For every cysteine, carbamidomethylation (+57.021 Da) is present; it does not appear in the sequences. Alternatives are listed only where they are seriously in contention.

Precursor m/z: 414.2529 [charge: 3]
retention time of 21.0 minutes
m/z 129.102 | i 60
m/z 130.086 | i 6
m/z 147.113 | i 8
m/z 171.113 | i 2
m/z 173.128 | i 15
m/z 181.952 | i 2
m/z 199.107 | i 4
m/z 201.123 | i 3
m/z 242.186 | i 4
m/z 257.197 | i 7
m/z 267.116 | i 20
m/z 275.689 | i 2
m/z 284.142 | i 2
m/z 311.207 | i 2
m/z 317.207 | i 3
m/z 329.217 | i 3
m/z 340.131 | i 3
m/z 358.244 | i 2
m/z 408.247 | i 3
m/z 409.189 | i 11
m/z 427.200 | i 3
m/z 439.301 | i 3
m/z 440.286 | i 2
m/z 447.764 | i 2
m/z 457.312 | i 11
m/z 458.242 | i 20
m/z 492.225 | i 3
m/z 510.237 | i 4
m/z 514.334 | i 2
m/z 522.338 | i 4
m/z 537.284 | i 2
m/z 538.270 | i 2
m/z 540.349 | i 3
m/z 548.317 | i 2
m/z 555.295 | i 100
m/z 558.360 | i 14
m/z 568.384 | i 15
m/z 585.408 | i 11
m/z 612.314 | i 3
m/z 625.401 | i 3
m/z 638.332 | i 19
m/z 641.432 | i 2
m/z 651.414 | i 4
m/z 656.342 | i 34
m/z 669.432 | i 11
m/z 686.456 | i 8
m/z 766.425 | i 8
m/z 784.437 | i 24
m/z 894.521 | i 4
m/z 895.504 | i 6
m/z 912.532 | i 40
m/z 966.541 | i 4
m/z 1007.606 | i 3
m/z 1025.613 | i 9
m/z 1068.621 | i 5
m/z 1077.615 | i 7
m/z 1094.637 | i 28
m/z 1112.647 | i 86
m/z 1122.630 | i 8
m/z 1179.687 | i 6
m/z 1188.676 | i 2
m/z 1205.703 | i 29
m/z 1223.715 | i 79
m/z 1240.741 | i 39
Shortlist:
#1 KTVKKTNFFK	moderate, 70%
Precursor neutral mass: 1239.737 Da
Peak labels: [(129.102, "y1-H2O"), (130.086, "y1-NH3"), (147.113, "y1"), (173.128, "int. TV-CO"), (201.123, "int. TV"), (257.197, "int. KK"), (311.207, "b3-H2O"), (329.217, "b3"), (358.244, "int. KKT"), (408.247, "precursor-H2O+++"), (409.189, "int. NFF"), (439.301, "b4-H2O"), (440.286, "b4-NH3"), (447.764, "y7-H2O++"), (457.312, "b4"), (510.237, "int. TNFF"), (537.284, "y4-H2O"), (538.270, "y4-NH3"), (548.317, "y9-NH3++"), (555.295, "y4"), (568.384, "b5-NH3"), (585.408, "b5"), (638.332, "y5-H2O"), (656.342, "y5"), (669.432, "b6-NH3"), (686.456, "b6"), (766.425, "y6-H2O"), (784.437, "y6"), (894.521, "y7-H2O"), (895.504, "y7-NH3"), (912.532, "y7"), (1077.615, "b9-NH3"), (1094.637, "b9"), (1112.647, "y9"), (1240.741, "precursor")]

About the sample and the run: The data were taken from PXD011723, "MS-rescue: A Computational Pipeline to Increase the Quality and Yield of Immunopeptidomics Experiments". The sample under study is from Homo sapiens. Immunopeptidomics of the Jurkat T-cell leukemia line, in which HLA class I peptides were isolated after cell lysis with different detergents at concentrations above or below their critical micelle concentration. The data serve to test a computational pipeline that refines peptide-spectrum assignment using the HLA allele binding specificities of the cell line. Digestion: none; peptides measured without protease treatment. The data come from Orbitrap Fusion Lumos.